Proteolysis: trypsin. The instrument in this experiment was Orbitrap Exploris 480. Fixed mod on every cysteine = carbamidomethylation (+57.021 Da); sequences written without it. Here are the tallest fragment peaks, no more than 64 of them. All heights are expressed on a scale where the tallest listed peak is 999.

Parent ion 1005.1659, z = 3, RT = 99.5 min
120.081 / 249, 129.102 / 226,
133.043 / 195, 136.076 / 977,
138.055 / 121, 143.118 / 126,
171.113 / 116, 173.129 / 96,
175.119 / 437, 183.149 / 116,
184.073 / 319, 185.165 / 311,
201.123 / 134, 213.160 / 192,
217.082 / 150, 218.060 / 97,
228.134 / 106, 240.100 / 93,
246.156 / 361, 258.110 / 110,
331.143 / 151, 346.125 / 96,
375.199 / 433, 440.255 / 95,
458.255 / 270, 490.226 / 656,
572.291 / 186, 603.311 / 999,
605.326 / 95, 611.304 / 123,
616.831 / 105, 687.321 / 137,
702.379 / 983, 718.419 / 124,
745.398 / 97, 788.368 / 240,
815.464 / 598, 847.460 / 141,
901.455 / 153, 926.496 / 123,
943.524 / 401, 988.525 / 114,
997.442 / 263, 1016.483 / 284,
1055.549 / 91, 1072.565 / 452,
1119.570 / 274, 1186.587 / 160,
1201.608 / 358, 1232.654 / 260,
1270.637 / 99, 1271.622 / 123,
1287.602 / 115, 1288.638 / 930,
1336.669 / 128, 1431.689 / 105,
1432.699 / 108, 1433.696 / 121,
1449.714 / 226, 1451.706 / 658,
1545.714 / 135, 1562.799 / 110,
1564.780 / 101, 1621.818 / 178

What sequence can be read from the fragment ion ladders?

The precursor appears at m/z 1005.1659 with charge 3+; its neutral mass is 3012.476 Da.

y series | from C-terminus | start H2O + H+ (19.018):
y1 175.119: +156.101 = R
y2 246.156: +71.037 = A
y3 375.199: +129.043 = E
y4 490.226: +115.027 = D
y5 603.311: +113.085 = L/I
y6 702.379: +99.068 = V
y7 815.464: +113.085 = L/I
y8 943.524: +128.060 = Q
y9 1072.565: +129.041 = E
y10 1201.608: +129.043 = E
y11 1288.638: +87.030 = S
y12 1451.706: +163.068 = Y
y13 1564.780: +113.074 = L/I
y14 1621.818: +57.038 = G
Remaining mass between the last y ion and MH+: 1391.67 = a gap, not read here

b ions: N-terminus first, starting mass one proton (1.007):
b2 171.113: +170.106 = maybe A + V, or G + L/I; order not shown
b? 718.419: +547.306 = a gap, not read here
b? 847.460: +129.041 = E
b? 1119.570: +272.110 = a gap, not read here
b? 1232.654: +113.084 = L/I
b? 1449.714: +217.060 = maybe C(+57.02) + G; order not shown
b? 1562.799: +113.085 = L/I

The complement of y 1621.818 lies 160.02 from b 1232.654: C(+57.02)

Reading, N- to C-terminus: [gap 170.106][gap 547.306]E[gap 272.110]LCGLYSEEQLVLDEAR (unresolved stretches are given as masses). Each L may be isoleucine.

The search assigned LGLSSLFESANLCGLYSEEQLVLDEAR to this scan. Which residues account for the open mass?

170.106: LG, 170.106 by calculation
547.306: LSSLF, 547.301 by calculation
272.110: SAN, 272.112 by calculation
The peptide's calculated mass is 3012.475 Da.

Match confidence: confident
Labelled peaks:
120.081: imm(F)
133.043: imm(C(cam))
136.076: imm(Y)
143.118: a2
171.113: b2
173.129: LS-28 internal
175.119: y1
185.165: LV-28 internal
201.123: LS internal
213.160: LV internal
217.082: ES internal
218.060: CG internal
228.134: NL internal
240.100: EQ-18 internal
246.156: y2
258.110: EQ internal
331.143: LCG internal
346.125: SEE internal
375.199: y3
440.255: b5-18
490.226: y4
603.311: y5
702.379: y6
718.419: b7
815.464: y7
847.460: b8
926.496: y8-17
943.524: y8
1072.565: y9
1119.570: b11
1201.608: y10
1232.654: b12
1270.637: y11-18
1271.622: y11-17
1288.638: y11
1431.689: b14-18
1432.699: b14-18 isotope
1433.696: y12-18
1449.714: b14
1451.706: y12
1562.799: b15
1564.780: y13
1621.818: y14